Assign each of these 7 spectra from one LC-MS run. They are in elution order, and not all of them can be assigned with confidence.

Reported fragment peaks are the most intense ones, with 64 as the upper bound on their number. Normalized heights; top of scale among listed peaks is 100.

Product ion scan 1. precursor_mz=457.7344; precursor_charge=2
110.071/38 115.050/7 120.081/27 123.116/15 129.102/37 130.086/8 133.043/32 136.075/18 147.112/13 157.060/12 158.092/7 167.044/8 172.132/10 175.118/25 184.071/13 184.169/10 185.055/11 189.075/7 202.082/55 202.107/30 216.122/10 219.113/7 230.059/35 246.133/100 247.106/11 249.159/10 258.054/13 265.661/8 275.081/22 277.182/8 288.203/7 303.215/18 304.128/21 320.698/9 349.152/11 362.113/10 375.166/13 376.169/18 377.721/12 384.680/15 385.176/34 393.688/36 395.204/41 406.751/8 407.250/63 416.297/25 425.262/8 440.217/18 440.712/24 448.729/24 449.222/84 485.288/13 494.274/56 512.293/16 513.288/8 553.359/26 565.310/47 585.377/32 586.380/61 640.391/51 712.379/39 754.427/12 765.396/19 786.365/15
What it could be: {"C[Carbamidomethyl]NSHLRK": 0.99}
Explained peaks: 449.222: precursor-NH3^2 | 407.250: internal HLR | 640.391: y5 | 110.071: immonium H | 129.102: y1-H2O | 133.043: a1 | 553.359: y4 | 416.297: y3 | 448.729: precursor-H2O^2 | 275.081: b2 | 303.215: y2 | 376.169: b6-NH3^2 | 384.680: b6^2 | 258.054: b2-NH3 | 147.112: y1 | 754.427: y6 | 377.721: y6^2 | 362.113: b3 | 320.698: y5^2 | 130.086: y1-NH3 | 277.182: y4^2

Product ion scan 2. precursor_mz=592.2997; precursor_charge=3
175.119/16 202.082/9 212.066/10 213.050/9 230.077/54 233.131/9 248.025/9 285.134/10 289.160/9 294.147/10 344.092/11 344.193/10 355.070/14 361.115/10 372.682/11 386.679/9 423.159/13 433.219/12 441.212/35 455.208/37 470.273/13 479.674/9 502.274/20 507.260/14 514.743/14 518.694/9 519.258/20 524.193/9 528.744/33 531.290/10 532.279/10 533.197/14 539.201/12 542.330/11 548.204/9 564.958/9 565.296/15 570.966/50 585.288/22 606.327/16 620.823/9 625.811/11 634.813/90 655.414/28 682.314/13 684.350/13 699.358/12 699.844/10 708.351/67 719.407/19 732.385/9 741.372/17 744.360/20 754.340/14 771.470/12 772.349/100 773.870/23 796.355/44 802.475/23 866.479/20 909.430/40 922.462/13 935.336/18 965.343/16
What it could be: {"FREW[Oxidation]HHFLVVNM[Oxidation]K": 0.65, "FREWH[Oxidation]HFLVVNM[Oxidation]K": 0.10}
Explained peaks (best match): 772.349: b5 | 634.813: b9^2 | 570.966: precursor-CH4SO^3 | 455.208: b6^2 | 528.744: b7^2 | 655.414: y6-CH4SO | 802.475: y7-CH4SO | 585.288: b8^2 | 744.360: a5 | 866.479: y7 | 502.274: y8^2 | 719.407: y6 | 741.372: b11^2 | 606.327: y5 | 507.260: y4 | 754.340: b5-H2O | 470.273: y8-CH4SO^2 | 684.350: b10^2 | 433.219: b3 | 542.330: y5-CH4SO | 625.811: b9-H2O^2 | 294.147: y2 | 344.193: y3-CH4SO | 386.679: b5^2

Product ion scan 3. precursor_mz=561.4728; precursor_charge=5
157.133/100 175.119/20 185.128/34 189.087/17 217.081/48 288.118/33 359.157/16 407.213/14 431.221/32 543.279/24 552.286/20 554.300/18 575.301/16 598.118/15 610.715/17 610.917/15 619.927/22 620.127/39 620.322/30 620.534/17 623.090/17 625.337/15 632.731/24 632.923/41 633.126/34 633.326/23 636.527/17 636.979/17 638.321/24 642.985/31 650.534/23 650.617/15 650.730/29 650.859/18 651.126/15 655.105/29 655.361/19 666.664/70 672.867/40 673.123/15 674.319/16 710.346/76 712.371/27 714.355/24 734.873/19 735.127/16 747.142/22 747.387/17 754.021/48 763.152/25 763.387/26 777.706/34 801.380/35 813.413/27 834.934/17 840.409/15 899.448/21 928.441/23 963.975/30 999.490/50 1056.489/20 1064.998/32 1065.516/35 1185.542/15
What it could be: {"AITDAAMMAEELKK[GG]EQDTSAHLER as its M+1 isotope": 0.65, "AITDAAMMAEELK[GG]KEQDTSAHLER as its M+1 isotope": 0.35}
Explained peaks (best match): 157.133: a2 | 710.346: y17^3 | 666.664: y16^3 | 999.490: y16^2 | 754.021: y18^3 | 217.081: internal TD | 801.380: y20^3 | 185.128: b2 | 777.706: y19^3 | 288.118: internal TDA | 1064.998: y17^2 | 642.985: y15^3 | 963.975: y15^2 | 813.413: y7 | 712.371: y6 | 714.355: y11^2 | 543.279: b6 | 928.441: y8 | 899.448: y14^2 | 175.119: y1 | 1056.489: y9 | 554.300: y4 | 834.934: y13^2 | 189.087: internal TS | 359.157: internal TDAA | 674.319: b7 | 625.337: y5 | 1185.542: y10 | 407.213: y7^2

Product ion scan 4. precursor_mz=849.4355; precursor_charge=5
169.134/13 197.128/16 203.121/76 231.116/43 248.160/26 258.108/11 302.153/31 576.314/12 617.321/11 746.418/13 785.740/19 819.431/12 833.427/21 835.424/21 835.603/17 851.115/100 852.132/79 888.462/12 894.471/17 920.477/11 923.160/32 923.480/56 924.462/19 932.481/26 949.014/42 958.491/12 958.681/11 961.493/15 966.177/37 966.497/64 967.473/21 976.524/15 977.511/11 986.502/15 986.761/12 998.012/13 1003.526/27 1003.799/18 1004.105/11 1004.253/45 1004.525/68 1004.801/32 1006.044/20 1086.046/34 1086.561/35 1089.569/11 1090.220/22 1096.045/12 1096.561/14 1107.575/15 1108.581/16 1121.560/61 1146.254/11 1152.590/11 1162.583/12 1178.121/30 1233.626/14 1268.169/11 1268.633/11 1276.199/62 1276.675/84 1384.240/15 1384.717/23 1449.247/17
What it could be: {"VMAVNKYGIGEALESEPVIAC[Carbamidomethyl]NPYKRPGPPSTPEASAITK as its M+1 isotope": 0.35}
Explained peaks: 851.115: y24^3 | 203.121: a2 | 1004.525: y10 | 1121.560: y21^2 | 231.116: b2 | 949.014: y18^2 | 1086.046: y20^2 | 302.153: b3 | 1178.121: y22^2 | 248.160: y2 | 1006.044: y19^2 | 785.740: y22^3 | 976.524: b9 | 986.502: y10-H2O | 1233.626: b12 | 1162.583: b11 | 258.108: internal GEA | 617.321: b12^2 | 1146.254: y33^3

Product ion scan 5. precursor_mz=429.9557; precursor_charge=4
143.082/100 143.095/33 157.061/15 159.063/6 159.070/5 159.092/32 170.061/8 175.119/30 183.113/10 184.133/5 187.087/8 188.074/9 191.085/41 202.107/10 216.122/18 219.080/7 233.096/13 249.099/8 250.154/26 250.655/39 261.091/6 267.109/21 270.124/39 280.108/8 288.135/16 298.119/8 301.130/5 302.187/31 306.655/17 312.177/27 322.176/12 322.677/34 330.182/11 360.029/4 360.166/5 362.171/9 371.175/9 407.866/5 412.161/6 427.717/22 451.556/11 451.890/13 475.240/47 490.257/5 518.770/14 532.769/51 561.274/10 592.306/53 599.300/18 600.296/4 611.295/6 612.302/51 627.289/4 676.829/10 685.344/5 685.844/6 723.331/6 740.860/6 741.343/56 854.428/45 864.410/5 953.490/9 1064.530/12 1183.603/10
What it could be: {"SMEWFT[Dehydrated]VIEHYHR": 0.90}
Explained peaks: 741.343: y5 | 592.306: y9^2 | 612.302: y4 | 475.240: y3 | 854.428: y6 | 191.085: a2 | 159.092: immonium W | 175.119: y1 | 312.177: y2 | 427.717: y6^2 | 267.109: internal EH | 306.655: y4^2 | 518.770: y8^2 | 233.096: internal ME-CO | 330.182: internal FT[Dehydrated]V | 676.829: y10-NH3^2 | 183.113: internal T[Dehydrated]V | 1183.603: y9 | 362.171: y5-H2O^2 | 953.490: y7 | 371.175: y5^2 | 249.099: internal EH-H2O | 219.080: b2 | 261.091: internal ME | 685.844: y10^2 iso1 | 723.331: y5-H2O | 740.860: y11-H2O^2 | 685.344: y10^2 | 301.130: internal HY

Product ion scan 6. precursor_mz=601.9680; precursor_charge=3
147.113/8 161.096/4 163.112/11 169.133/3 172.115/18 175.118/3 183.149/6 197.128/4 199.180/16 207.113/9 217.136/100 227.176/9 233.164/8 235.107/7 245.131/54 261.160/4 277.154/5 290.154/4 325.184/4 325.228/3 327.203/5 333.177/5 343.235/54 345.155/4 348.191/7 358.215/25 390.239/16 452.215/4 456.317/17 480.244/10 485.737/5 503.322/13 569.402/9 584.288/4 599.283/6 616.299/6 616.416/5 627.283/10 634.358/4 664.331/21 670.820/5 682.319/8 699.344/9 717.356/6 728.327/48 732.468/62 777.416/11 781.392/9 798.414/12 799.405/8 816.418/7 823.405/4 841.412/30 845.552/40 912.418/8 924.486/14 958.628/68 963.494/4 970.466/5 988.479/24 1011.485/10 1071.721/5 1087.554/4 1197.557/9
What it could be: {"SGPINFTVFLTM[Oxidation]FGEK": 0.99}
Explained peaks: 728.327: y6 | 841.412: y7 | 988.479: y8 | 664.331: y6-CH4SO | 924.486: y8-CH4SO | 798.414: b8-H2O | 777.416: y7-CH4SO | 480.244: y4 | 627.283: y5 | 699.344: b7-H2O | 799.405: b8-NH3 | 147.113: y1 | 816.418: b8 | 348.191: internal FTV | 717.356: b7 | 599.283: b6-NH3 | 485.737: y8-H2O^2 | 970.466: y8-H2O | 333.177: y3 | 1087.554: y9 | 325.184: internal PIN | 963.494: b9 | 452.215: b5-NH3 | 823.405: y7-H2O

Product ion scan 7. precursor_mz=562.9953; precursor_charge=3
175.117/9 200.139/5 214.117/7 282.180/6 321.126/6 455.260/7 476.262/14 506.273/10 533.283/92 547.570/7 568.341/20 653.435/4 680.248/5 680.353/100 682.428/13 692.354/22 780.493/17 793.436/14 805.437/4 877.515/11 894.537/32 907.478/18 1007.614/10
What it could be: {"[Formyl]-KVQAILVNIFGGIMR": 0.80}
Explained peaks: 680.353: y6 | 533.283: y5 | 894.537: b8 | 568.341: b5 | 907.478: y8 | 780.493: b7 | 793.436: y7 | 476.262: y4 | 877.515: b8-NH3 | 1007.614: b9 | 175.117: y1 | 214.117: internal VN | 455.260: b4

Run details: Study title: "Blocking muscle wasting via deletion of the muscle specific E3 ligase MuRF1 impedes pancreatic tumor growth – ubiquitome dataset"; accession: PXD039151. In terms of species, the sample is from Mus musculus. Conditions of this sample: material: tibialis anterior muscle (pooled); extract: diGly (K-ε-GG) ubiquitin remnant peptide enrichment. The enzyme used for digestion was trypsin. Spectra from Orbitrap Fusion Lumos, fragmentation method HCD.